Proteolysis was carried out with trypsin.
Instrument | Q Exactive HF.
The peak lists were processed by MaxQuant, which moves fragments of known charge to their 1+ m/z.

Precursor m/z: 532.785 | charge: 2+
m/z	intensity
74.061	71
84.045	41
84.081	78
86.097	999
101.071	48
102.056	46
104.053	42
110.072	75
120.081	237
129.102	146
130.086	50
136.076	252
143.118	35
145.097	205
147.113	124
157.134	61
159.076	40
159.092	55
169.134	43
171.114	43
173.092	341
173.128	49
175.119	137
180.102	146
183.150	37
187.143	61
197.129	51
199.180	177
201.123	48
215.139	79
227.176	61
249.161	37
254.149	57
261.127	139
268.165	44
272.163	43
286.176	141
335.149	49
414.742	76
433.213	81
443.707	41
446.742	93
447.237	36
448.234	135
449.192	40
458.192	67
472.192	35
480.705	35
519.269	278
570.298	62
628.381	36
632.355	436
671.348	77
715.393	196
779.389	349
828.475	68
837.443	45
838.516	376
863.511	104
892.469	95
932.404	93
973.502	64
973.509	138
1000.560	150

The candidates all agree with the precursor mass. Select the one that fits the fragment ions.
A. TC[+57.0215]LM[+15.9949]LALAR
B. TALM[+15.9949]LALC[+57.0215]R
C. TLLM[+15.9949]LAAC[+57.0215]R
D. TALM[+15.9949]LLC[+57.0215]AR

Choose B, TALM[+15.9949]LALC[+57.0215]R.

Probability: 99%
Peak identities: L/I immonium at 86.097 | y5 at 632.355 | y6 at 779.389 | b2 at 173.092 | y4 at 519.269 | a2 at 145.097 | y6-CH4SO at 715.393 | b3 at 286.176 | int. LM[+15.9949] at 261.127 | y1 at 175.119 | y3 at 448.234 | y7 at 892.469 | y7^2+ at 446.742 | b4 at 433.213 | y7-CH4SO^2+ at 414.742 | a1 at 74.061 | y7-CH4SO at 828.475 | y2 at 335.149 | b3-H2O at 268.165 | M immonium at 104.053